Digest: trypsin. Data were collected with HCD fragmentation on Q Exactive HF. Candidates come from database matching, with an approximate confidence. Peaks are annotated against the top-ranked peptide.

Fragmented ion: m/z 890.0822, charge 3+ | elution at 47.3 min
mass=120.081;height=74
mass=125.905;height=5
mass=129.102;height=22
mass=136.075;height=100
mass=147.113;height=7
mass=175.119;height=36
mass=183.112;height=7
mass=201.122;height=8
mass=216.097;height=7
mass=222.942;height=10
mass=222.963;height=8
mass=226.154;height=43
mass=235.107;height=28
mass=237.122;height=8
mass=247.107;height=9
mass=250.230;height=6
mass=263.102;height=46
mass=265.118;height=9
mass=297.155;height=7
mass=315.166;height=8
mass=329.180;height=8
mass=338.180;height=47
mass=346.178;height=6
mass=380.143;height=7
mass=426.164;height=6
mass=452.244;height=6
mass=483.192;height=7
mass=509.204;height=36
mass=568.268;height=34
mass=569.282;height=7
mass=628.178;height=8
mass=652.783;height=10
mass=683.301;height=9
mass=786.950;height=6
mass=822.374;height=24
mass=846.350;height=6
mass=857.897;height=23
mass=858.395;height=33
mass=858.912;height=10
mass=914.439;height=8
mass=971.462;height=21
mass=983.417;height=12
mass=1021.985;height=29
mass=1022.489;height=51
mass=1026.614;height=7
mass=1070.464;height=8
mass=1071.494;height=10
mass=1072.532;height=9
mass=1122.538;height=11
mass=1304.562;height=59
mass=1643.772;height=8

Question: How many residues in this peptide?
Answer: It has 23 residues.

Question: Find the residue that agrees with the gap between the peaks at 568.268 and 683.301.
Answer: The spacing comes out at 115.033. That corresponds to aspartate (D), residue mass 115.027.

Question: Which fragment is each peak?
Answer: Imm-Y = 136.075 | Imm-F = 120.081 | y10+ = 1304.562 | y18++ iso1 = 1022.489 | y2+ = 338.180 | b2+ = 263.102 | int. PK = 226.154 | y1+ = 175.119 | b4-H2O+ = 509.204 | y4+ = 568.268 | y15++ iso1 = 858.395 | y18++ = 1021.985 | a2+ = 235.107 | y14++ = 822.374 | y15++ = 857.897 | y17++ = 971.462 | y7+ = 983.417 | y10++ = 652.783 | int. YT = 265.118 | y5+ = 683.301 | int. YT-H2O = 247.107 | int. VTN = 315.166 | y16++ = 914.439 | int. TV = 201.122 | int. TNL = 329.180 | int. YT-CO = 237.122 | int. VTN-H2O = 297.155 | int. DYT = 380.143 | int. TV-H2O = 183.112 | int. TN = 216.097 | b3+ = 426.164

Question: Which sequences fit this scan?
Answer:
1. FDYTVTNLAGGPKPHSHYDTEYR (confidence 99%)

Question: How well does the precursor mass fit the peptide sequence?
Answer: theoretical_mz=890.0857; error=-4.0 ppm.